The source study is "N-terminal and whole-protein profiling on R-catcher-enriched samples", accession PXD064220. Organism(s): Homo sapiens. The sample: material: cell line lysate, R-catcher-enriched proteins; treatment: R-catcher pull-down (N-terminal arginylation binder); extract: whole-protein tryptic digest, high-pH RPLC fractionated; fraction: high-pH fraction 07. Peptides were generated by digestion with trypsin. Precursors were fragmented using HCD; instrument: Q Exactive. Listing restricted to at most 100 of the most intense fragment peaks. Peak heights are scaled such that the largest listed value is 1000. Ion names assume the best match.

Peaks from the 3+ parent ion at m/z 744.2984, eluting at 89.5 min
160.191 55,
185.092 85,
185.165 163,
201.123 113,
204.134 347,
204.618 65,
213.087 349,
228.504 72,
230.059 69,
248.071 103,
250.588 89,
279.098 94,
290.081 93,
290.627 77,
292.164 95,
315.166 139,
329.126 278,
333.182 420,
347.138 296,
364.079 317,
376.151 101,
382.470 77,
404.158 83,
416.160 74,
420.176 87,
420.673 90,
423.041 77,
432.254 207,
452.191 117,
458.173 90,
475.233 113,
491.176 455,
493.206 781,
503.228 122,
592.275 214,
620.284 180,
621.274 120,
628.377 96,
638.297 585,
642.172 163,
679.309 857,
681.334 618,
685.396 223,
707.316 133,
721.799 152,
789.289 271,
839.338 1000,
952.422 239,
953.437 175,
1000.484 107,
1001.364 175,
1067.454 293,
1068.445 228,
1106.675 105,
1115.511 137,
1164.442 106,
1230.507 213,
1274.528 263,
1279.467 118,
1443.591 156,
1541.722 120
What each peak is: 185.092 -> PD-28 internal; 204.134 -> y2; 213.087 -> PD internal; 230.059 -> C(+57.02)S-18 internal; 248.071 -> C(+57.02)S internal; 279.098 -> DY internal; 290.081 -> C(+57.02)E internal; 292.164 -> b2; 315.166 -> y3-18; 329.126 -> C(+57.02)SV-18 internal; 333.182 -> y3; 347.138 -> C(+57.02)SV internal; 364.079 -> C(+47.98)PD internal; 376.151 -> PDY internal; 420.176 -> y7^2; 452.191 -> b3; 475.233 -> KC(+57.02)SV internal; 491.176 -> PDYD internal; 493.206 -> y4; 592.275 -> y5; 620.284 -> b5-18; 621.274 -> b5-17; 638.297 -> b5; 679.309 -> y6; 721.799 -> y12^2; 789.289 -> b6; 839.338 -> y7; 952.422 -> y8; 1001.364 -> b8; 1067.454 -> y9; 1164.442 -> b9; 1230.507 -> y10; 1279.467 -> b10
Interpretation: YKC(+57.02)SVC(+47.98)PDYDLC(+57.02)SVC(+57.02)EGK
Confidence in the match: 90%
Competing matches: n/a
Monoisotopic mass: 2229.8687 Da | Precursor mass error: +2.1 ppm | Explained intensity: 69% | Bonds covered: 13 of 17 | Protein match: Sequestosome-1 (SQSTM1, Q13501) | Location: 140-157 | Species: Homo sapiens